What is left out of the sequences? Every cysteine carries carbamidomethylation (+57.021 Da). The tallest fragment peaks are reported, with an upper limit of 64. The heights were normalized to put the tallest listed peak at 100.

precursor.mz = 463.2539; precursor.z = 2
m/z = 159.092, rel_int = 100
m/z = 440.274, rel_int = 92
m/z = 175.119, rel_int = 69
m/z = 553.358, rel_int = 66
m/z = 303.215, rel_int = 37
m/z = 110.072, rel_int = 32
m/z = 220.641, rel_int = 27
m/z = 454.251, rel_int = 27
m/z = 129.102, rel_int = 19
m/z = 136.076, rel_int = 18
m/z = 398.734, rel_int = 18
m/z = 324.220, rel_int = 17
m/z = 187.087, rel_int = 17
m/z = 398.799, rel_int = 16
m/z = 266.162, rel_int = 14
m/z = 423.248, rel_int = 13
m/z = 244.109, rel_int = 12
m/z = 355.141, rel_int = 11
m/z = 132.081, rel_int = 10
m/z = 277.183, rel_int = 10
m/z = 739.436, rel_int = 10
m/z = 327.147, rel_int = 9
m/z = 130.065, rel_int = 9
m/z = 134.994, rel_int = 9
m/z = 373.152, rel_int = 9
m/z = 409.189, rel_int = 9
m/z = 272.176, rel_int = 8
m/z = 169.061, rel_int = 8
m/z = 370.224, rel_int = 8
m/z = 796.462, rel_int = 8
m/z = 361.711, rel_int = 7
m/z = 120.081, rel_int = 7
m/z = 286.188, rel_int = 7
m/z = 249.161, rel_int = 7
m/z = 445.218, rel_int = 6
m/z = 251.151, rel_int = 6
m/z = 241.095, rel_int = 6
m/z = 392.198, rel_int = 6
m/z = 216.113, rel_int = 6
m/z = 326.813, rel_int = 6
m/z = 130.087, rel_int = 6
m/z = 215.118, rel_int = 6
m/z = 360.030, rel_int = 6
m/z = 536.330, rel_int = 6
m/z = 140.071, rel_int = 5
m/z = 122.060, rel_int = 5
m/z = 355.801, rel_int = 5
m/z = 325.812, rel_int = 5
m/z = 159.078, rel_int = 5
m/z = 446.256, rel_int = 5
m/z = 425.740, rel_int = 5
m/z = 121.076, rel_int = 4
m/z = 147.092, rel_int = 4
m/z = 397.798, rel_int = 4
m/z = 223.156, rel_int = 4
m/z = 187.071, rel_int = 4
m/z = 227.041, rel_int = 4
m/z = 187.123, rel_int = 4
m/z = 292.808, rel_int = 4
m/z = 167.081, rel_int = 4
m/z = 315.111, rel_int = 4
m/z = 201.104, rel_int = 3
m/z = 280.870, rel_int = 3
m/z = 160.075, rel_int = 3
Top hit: EGWLHKR
P(correct): 99%
Modified residues: none
Molecular formula: C42H64N14O10
Monoisotopic mass: 924.4930 Da
Mass error: +0.3 ppm
Matched intensity: 66%
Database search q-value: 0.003
Assignments: immonium H = 110.072, a(2) = 159.078, immonium W = 159.092, b(2)-H2O = 169.061, y(1) = 175.119, b(2) = 187.071, int GW-CO = 216.113, int LH-CO = 223.156, int GW = 244.109, int LH = 251.151, int HK = 266.162, y(4)++ = 277.183, y(2)-NH3 = 286.188, y(2) = 303.215, b(3)-H2O = 355.141, y(5)-NH3++ = 361.711, y(5)++ = 370.224, b(3) = 373.152, y(6)++ = 398.734, y(3)-NH3 = 423.248, y(3) = 440.274, p-H2O++ = 454.251, y(4)-NH3 = 536.330, y(4) = 553.358, y(5) = 739.436, y(6) = 796.462

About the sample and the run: The sample analysed here came from Homo sapiens. Recorded for this sample: strain: HEK293T; material: cells; genotype: HA-AKT1 overexpression; time: 48 h post transfection; extract: HA immunoprecipitation, AKT1 gel band. The proteins underwent trypsin digestion. Tandem mass spectra were obtained on Orbitrap Fusion Lumos by means of HCD fragmentation.